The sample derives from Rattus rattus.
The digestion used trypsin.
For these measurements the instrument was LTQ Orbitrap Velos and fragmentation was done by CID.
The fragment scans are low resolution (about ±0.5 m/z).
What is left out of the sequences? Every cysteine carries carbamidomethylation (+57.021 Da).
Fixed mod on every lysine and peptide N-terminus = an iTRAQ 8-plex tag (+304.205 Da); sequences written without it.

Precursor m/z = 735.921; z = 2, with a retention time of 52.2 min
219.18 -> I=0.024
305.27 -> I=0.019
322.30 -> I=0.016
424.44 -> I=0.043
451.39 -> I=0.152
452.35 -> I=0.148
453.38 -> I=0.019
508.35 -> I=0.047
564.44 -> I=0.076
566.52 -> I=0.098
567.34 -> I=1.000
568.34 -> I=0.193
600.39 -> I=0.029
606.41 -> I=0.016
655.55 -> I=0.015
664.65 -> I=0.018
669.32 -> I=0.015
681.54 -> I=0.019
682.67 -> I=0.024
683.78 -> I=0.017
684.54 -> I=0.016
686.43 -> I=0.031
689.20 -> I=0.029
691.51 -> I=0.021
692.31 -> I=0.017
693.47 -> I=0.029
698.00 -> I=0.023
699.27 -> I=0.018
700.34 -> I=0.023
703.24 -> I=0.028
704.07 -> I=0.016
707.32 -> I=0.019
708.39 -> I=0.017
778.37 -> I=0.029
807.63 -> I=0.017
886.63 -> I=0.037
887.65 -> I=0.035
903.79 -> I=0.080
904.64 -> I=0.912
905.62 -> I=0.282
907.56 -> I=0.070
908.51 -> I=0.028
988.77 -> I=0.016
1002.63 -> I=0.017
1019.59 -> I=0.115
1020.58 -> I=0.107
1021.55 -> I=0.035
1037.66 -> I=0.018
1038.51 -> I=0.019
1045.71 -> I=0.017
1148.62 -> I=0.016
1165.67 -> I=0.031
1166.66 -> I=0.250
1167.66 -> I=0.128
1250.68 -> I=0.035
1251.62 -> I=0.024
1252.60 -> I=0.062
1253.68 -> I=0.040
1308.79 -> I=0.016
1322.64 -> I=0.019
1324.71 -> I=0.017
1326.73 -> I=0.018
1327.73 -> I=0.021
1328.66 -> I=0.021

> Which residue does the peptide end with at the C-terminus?
Residue: lysine (K).

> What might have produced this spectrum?
FDPNEIK
Chance of being right: 0.99

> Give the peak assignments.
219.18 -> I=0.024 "unassigned"
305.27 -> I=0.019 "unassigned"
322.30 -> I=0.016 "unassigned"
424.44 -> I=0.043 "a1"
451.39 -> I=0.152 "y1"
452.35 -> I=0.148 "b1"
453.38 -> I=0.019 "b1 isotope"
508.35 -> I=0.047 "unassigned"
564.44 -> I=0.076 "y2"
566.52 -> I=0.098 "unassigned"
567.34 -> I=1.000 "b2"
568.34 -> I=0.193 "b2 isotope"
600.39 -> I=0.029 "unassigned"
606.41 -> I=0.016 "unassigned"
655.55 -> I=0.015 "unassigned"
664.65 -> I=0.018 "unassigned"
669.32 -> I=0.015 "unassigned"
681.54 -> I=0.019 "unassigned"
682.67 -> I=0.024 "unassigned"
683.78 -> I=0.017 "unassigned"
684.54 -> I=0.016 "unassigned"
686.43 -> I=0.031 "unassigned"
689.20 -> I=0.029 "unassigned"
691.51 -> I=0.021 "unassigned"
692.31 -> I=0.017 "unassigned"
693.47 -> I=0.029 "y3"
698.00 -> I=0.023 "unassigned"
699.27 -> I=0.018 "unassigned"
700.34 -> I=0.023 "unassigned"
703.24 -> I=0.028 "unassigned"
704.07 -> I=0.016 "unassigned"
707.32 -> I=0.019 "unassigned"
708.39 -> I=0.017 "unassigned"
778.37 -> I=0.029 "b4"
807.63 -> I=0.017 "unassigned"
886.63 -> I=0.037 "y5-H2O"
887.65 -> I=0.035 "unassigned"
903.79 -> I=0.080 "unassigned"
904.64 -> I=0.912 "y5"
905.62 -> I=0.282 "y5 isotope"
907.56 -> I=0.070 "b5"
908.51 -> I=0.028 "b5 isotope"
988.77 -> I=0.016 "unassigned"
1002.63 -> I=0.017 "unassigned"
1019.59 -> I=0.115 "y6"
1020.58 -> I=0.107 "b6"
1021.55 -> I=0.035 "b6 isotope"
1037.66 -> I=0.018 "unassigned"
1038.51 -> I=0.019 "unassigned"
1045.71 -> I=0.017 "unassigned"
1148.62 -> I=0.016 "unassigned"
1165.67 -> I=0.031 "unassigned"
1166.66 -> I=0.250 "unassigned"
1167.66 -> I=0.128 "unassigned"
1250.68 -> I=0.035 "unassigned"
1251.62 -> I=0.024 "unassigned"
1252.60 -> I=0.062 "unassigned"
1253.68 -> I=0.040 "unassigned"
1308.79 -> I=0.016 "unassigned"
1322.64 -> I=0.019 "unassigned"
1324.71 -> I=0.017 "unassigned"
1326.73 -> I=0.018 "unassigned"
1327.73 -> I=0.021 "unassigned"
1328.66 -> I=0.021 "unassigned"

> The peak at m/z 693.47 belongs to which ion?
Peak at m/z 693.47, assigned y3: the last 3 residues (EIK), charge 1+.

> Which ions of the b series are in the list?
b1, b2, b4, b5 and b6.

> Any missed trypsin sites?
There are none.